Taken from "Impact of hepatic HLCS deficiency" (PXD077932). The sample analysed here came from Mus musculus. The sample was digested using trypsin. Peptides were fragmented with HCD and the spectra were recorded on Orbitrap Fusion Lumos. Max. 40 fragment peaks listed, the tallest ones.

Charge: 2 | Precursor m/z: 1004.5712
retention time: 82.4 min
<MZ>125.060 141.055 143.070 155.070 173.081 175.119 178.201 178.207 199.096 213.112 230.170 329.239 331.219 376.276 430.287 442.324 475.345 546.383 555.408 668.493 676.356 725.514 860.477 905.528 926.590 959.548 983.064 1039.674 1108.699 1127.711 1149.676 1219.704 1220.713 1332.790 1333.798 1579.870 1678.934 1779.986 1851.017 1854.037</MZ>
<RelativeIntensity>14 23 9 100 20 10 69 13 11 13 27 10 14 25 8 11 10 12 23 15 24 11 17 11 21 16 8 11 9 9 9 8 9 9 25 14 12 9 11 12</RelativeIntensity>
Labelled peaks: y1 175.12, tag ion 230.17, b1 331.22, b2 430.29, b4 676.36, b6 860.48, b7 959.55, y11 1219.70, y11 M+1 1220.71, y12 1332.79
Candidate peptides:
- (+229.16)-TVMDLAVVLFETATLR (strong)
Modifications: a TMT 6/10/11-plex tag on the N-terminus
Molecular formula: C88[13C]4H155N20[15N]O26S
Explained intensity: 20%
Protein match: Endoplasmin (Hsp90b1, P08113)
Organism: Mus musculus
Another precursor seems to contribute: (+229.16)-VLILGSGGLSIGQAGEFDYSGSQAVK(+229.16)/3 at m/z 1004.55, with y1 376.28, b2 442.32, y2 475.35, y3 546.38, b3 555.41, b4 668.49, b5 725.51, y7 905.53, b8 926.59, b9 1039.67